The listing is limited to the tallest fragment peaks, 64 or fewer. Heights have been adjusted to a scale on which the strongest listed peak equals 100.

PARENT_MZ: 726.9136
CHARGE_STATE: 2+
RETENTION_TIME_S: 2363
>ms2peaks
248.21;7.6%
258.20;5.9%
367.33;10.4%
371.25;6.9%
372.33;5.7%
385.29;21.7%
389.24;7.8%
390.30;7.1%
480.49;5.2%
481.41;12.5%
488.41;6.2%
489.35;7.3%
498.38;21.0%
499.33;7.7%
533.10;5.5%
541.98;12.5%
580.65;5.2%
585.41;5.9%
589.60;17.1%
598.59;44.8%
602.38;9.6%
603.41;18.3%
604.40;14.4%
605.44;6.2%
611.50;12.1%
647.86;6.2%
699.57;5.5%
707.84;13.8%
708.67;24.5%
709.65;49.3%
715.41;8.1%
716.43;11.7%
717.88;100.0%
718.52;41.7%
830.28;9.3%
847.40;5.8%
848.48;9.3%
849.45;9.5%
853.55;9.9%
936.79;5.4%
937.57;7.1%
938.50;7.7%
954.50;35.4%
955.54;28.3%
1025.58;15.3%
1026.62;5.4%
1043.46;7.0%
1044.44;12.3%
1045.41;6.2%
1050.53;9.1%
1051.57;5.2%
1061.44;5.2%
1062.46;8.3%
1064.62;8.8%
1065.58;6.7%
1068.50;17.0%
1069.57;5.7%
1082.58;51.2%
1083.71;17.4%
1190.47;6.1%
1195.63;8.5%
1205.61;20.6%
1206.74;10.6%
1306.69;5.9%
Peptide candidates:
1) TGVLGATQNIIHTK (firm)
Mods: none
Elemental formula: C63H109N19O20
Error: +2.1 ppm
Matched intensity: 56%
Bond coverage: 11 of 13
Order taken from the database: T1-G2, Q8-N9
Fragment assignments: 248.21 = y2; 258.20 = b3; 367.33 = y3-H2O; 371.25 = b4; 385.29 = y3; 481.41 = b6-H2O or y4-NH3; 498.38 = y4; 541.98 = y10++; 598.59 = y11++; 603.41 = b12++; 611.50 = y5; 647.86 = y12++; 717.88 = prec-H2O++; 853.55 = y7; 938.50 = b10-NH3; 954.50 = y8; 1025.58 = y9; 1026.62 = y9 M+1; 1050.53 = b11-H2O; 1064.62 = y10-H2O; 1068.50 = b11; 1069.57 = b11 M+1; 1082.58 = y10; 1083.71 = y10 M+1; 1195.63 = y11; 1205.61 = b12; 1206.74 = b12 M+1; 1306.69 = b13

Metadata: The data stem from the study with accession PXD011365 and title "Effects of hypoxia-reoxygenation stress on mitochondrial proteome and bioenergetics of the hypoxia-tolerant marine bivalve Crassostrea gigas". The sample was obtained from Magallana gigas. The sample: material: gill mitochondria. Digestion was done with trypsin. Spectra were acquired by CID fragmentation. Fragments were measured at unit resolution, so match them within 0.5 m/z.